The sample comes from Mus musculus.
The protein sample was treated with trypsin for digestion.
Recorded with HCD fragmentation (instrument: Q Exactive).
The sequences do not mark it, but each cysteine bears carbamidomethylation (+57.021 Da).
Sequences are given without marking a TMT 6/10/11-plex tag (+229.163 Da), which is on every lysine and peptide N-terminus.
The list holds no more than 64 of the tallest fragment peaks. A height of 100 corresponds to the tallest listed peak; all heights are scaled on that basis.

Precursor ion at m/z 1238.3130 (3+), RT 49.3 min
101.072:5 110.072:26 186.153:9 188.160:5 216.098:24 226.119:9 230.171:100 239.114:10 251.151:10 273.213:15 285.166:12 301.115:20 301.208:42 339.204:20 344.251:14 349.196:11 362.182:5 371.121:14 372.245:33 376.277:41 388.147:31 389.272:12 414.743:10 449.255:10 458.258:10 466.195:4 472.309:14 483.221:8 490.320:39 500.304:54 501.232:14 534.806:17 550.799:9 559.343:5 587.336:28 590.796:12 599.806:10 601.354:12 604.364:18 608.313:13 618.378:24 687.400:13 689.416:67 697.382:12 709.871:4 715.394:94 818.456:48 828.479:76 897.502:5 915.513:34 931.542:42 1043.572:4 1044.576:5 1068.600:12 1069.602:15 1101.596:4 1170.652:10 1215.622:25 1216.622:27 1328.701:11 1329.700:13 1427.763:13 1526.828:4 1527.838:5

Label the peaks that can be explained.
{"376.277": "y1 +K", "490.320": "y2 +N", "618.378": "y3 +Q", "689.416": "y4 +A", "818.456": "y5 +E", "931.542": "y6 +L", "1068.600": "y7 +H", "534.806": "y7(2+)", "301.208": "b1 +A", "372.245": "b2 +A", "500.304": "b3 +Q", "587.336": "b4 +S", "715.394": "b5 +Q", "828.479": "b6 +L", "915.513": "b7 +S", "1043.572": "b8 +Q", "1215.622": "b10 +GD", "1328.701": "b11 +L", "1427.763": "b12 +V", "1526.828": "b13 +V", "601.354": "y3-NH3", "697.382": "b5-H2O", "897.502": "b7-H2O", "273.213": "a1", "344.251": "a2", "472.309": "a3", "559.343": "a4", "687.400": "a5", "216.098": "internal QS", "239.114": "internal TH", "251.151": "internal HL", "301.115": "internal QGD", "388.147": "internal SQGD", "101.072": "imm Q", "110.072": "imm H", "230.171": "whole tag", "1044.576": "b8 13C", "1069.602": "y7 13C", "1216.622": "b10 13C", "1329.700": "b11 13C", "1527.838": "b13 13C"}

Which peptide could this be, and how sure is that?
AAQSQLSQGDLVVAIDGVNTDTMTHLEAQNK (prob. 99%)

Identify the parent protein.
LIM domain-binding protein 3 (Ldb3, Q9JKS4), residues 38 to 68.

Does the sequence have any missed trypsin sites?
Missed cleavages: none.